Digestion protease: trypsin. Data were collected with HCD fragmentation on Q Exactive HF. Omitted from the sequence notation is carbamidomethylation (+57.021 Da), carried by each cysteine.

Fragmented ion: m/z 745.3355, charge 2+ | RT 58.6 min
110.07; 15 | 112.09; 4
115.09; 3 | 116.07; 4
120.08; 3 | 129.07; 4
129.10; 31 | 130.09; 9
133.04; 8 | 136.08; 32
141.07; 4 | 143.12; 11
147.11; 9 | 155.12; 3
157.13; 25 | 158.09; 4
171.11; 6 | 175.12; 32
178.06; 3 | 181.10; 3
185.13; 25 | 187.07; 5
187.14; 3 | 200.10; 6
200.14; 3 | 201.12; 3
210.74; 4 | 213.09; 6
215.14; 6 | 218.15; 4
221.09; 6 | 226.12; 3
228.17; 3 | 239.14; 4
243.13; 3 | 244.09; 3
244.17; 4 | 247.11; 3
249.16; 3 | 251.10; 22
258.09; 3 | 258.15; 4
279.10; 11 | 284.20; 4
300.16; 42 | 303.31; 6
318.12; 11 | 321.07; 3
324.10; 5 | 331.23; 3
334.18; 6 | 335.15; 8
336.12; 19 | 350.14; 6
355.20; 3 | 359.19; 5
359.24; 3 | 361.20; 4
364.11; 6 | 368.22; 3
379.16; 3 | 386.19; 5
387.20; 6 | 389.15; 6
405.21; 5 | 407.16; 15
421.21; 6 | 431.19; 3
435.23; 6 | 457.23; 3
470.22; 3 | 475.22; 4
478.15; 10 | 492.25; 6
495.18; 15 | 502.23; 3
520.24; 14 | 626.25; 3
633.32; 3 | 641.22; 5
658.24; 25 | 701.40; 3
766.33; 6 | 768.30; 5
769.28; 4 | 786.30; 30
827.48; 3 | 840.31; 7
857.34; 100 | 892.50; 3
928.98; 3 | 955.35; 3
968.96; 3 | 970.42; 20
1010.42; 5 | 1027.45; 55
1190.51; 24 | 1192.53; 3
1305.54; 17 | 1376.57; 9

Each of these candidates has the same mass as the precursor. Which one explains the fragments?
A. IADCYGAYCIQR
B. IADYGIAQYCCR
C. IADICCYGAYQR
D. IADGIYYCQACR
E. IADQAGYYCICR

It's B: IADYGIAQYCCR. The matched b and y ions number 6 for A, 15 for B, 6 for C, 9 for D and 7 for E.

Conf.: 0.99
Ions assigned: y1 at 175.12, y2 at 335.15, y3 at 495.18, y4 at 658.24, y5 at 786.30, y6 at 857.34, y7 at 970.42, y8 at 1027.45, y9 at 1190.51, y10 at 1305.54, y11 at 1376.57, b2 at 185.13, b3 at 300.16, b5 at 520.24, b6 at 633.32, y1-NH3 at 158.09, y2-NH3 at 318.12, y3-NH3 at 478.15, y4-NH3 at 641.22, y5-NH3 at 769.28, y6-NH3 at 840.31, y8-NH3 at 1010.42, b5-H2O at 502.23, a2 at 157.13, a5 at 492.25, int. GI-CO at 143.12, int. GI at 171.11, int. AD at 187.07, int. AQ at 200.10, int. YG at 221.09, int. DY-CO at 251.10, int. DY at 279.10, int. CC at 321.07, int. YC at 324.10, int. YGI at 334.18, int. DYG at 336.12, int. ADY at 350.14, int. YGIA at 405.21, int. ADYG at 407.16, immonium R-NH3 at 112.09, immonium C(cam) at 133.04, immonium Y at 136.08